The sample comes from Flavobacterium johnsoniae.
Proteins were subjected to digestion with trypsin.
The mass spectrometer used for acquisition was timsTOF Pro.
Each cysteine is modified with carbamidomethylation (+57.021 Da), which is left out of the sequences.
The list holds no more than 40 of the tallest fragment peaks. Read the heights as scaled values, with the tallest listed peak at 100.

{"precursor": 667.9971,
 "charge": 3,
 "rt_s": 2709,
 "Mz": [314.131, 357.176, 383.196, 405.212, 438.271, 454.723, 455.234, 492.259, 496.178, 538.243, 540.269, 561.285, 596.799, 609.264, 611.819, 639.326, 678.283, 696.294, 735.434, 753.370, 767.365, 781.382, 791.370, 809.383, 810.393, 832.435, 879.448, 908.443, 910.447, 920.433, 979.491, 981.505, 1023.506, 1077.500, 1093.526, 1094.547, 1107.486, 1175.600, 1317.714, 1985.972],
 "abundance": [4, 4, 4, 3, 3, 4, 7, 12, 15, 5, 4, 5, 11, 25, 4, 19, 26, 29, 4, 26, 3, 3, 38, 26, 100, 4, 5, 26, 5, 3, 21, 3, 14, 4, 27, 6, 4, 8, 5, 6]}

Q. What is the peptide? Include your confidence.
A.
#1 DHDQISIVANVGNFSMVR, 99%

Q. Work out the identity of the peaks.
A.
m/z 357.176: int DQI
m/z 454.723: b_8++
m/z 455.234: y_8++
m/z 492.259: y_4
m/z 496.178: b_4
m/z 596.799: b_11++
m/z 609.264: b_5
m/z 639.326: y_5
m/z 678.283: b_6-H2O
m/z 696.294: b_6
m/z 753.370: y_6
m/z 781.382: a_7
m/z 791.370: b_7-H2O
m/z 809.383: b_7
m/z 810.393: y_7
m/z 908.443: b_8
m/z 979.491: b_9
m/z 1023.506: y_9
m/z 1077.500: y_10-NH3
m/z 1093.526: b_10
m/z 1094.547: y_10
m/z 1175.600: y_11-H2O

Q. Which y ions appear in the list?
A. y4, y5, y6, y7, y8, y9 and y10.

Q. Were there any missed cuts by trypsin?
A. None were missed.

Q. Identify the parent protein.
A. DNA-binding response regulator (BKM63_09940, A0A1J7CK67), residues 23 to 40 (not unique: other genes encoding it, 1).

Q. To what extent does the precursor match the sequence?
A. The calculated m/z equals 667.9985; accordingly, the error equals -2.2 ppm.